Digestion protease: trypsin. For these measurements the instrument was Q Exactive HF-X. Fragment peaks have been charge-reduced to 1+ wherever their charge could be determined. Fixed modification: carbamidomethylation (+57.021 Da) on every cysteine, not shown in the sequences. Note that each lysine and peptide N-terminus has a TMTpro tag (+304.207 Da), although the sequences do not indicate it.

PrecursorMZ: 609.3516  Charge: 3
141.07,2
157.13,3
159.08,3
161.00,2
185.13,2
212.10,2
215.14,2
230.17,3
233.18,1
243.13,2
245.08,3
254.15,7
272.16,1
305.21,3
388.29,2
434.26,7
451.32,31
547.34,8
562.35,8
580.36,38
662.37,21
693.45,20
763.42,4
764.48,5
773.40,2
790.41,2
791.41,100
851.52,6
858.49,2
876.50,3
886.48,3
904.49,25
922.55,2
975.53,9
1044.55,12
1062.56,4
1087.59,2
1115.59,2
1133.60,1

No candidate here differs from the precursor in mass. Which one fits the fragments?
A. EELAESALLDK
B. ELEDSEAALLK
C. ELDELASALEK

C fits best.

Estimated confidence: very strong, 99%
Annotation: y1 = 451.32 | y2 = 580.36 | y3 = 693.45 | y4 = 764.48 | y5 = 851.52 | y6 = 922.55 | b1 = 434.26 | b2 = 547.34 | b3 = 662.37 | b4 = 791.41 | b5 = 904.49 | b6 = 975.53 | b7 = 1062.56 | b8 = 1133.60 | y2-H2O = 562.35 | b4-H2O = 773.40 | b5-H2O = 886.48 | b7-H2O = 1044.55 | b8-H2O = 1115.59 | a4 = 763.42 | a5 = 876.50 | int AS-H2O = 141.07 | int LA-CO = 157.13 | int AS = 159.08 | int LA = 185.13 | int EL-CO = 215.14 | int EL = 243.13 | int DE = 245.08 | int LAS-H2O = 254.15 | int LAS = 272.16 | cleaved tag = 305.21